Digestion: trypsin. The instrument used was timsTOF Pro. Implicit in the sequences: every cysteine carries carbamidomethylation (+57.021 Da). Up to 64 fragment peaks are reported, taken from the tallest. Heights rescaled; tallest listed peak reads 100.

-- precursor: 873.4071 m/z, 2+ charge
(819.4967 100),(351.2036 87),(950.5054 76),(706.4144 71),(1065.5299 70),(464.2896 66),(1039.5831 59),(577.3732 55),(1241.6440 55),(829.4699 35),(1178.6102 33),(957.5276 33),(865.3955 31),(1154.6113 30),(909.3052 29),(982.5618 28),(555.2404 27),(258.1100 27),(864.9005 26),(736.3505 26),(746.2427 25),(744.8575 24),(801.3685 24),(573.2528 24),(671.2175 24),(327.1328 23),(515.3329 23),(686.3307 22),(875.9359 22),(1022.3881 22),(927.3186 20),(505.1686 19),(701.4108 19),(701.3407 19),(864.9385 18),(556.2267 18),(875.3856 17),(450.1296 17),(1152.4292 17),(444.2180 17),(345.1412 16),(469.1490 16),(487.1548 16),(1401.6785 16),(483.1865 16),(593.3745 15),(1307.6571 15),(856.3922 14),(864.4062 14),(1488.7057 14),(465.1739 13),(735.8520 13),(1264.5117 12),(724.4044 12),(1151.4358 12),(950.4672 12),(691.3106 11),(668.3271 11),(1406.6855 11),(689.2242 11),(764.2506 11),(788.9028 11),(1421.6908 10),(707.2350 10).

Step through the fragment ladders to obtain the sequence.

The precursor at m/z 873.4071, charge 2+, has a neutral mass of 1744.800 Da.

y ions read from the C-terminal end; the starting point is water plus a proton (19.018):
y(n) 351.2036: +332.1858 = an unread stretch
y(n) 464.2896: +113.0860 = L/I
y(n) 577.3732: +113.0836 = L/I
y(n) 706.4144: +129.0412 = E
y(n) 819.4967: +113.0823 = L/I
y(n) 982.5618: +163.0651 = Y
y(n) 1039.5831: +57.0213 = G
y(n) 1154.6113: +115.0282 = D
y(n) 1241.6440: +87.0327 = S
y(n) 1401.6785: +160.0345 = C(+57.02)
y(n) 1488.7057: +87.0272 = S
From the last y ion to the whole peptide (MH+): 257.10 = a gap (could be A + W, or C(+57.02) + P, or E + Q, in either order)

b series, N-terminal residue first, counted from a proton (1.007):
b2 258.1100: +257.1027 = a gap (could be A + W, or C(+57.02) + P, or E + Q, in either order)
b3 345.1412: +87.0312 = S
b4 505.1686: +160.0274 = C(+57.02)
b6 707.2350: +202.0664 = a gap (could be A + M, or D + S, in either order)
b7 764.2506: +57.0156 = G
b8 927.3186: +163.0680 = Y

From these steps alone: {257.1027}SCSDGYLELL{332.1858}. Leu and Ile weigh the same, so both are written L.

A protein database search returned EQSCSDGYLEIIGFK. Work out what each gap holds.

EQ weighs 257.101, for the gap of 257.1027.
GFK weighs 332.185, for the gap of 332.1858.
Peptide mass: 1744.798 Da (calculated).

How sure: high, 99%
What each peak is: 819.50 [y7] | 351.20 [y3] | 706.41 [y6] | 464.29 [y4] | 1039.58 [y9] | 577.37 [y5] | 1241.64 [y11] | 865.40 [precursor-NH3++ 13C] | 1154.61 [y10] | 909.31 [b8-H2O] | 982.56 [y8] | 258.11 [b2] | 864.90 [precursor-NH3++] | 736.35 [y13-NH3++] | 746.24 [b7-H2O] | 744.86 [y13++] | 327.13 [b3-H2O] | 1022.39 [b9-H2O] | 927.32 [b8] | 505.17 [b4] | 701.34 [y12++] | 450.13 [internal SCSD] | 1152.43 [b10-H2O 13C] | 345.14 [b3] | 1401.68 [y12] | 864.41 [precursor-H2O++] | 1488.71 [y13] | 735.85 [y13-H2O++] | 1264.51 [b11-H2O] | 1151.44 [b10-H2O] | 689.22 [b6-H2O] | 764.25 [b7] | 707.24 [b6]
Likely also present: GLGIGDNYQQWNLLR/2 at m/z 873.95, with 515.33 [y4] | 701.41 [y5] | 829.47 [y6] | 957.53 [y7] | 1406.69 [y11]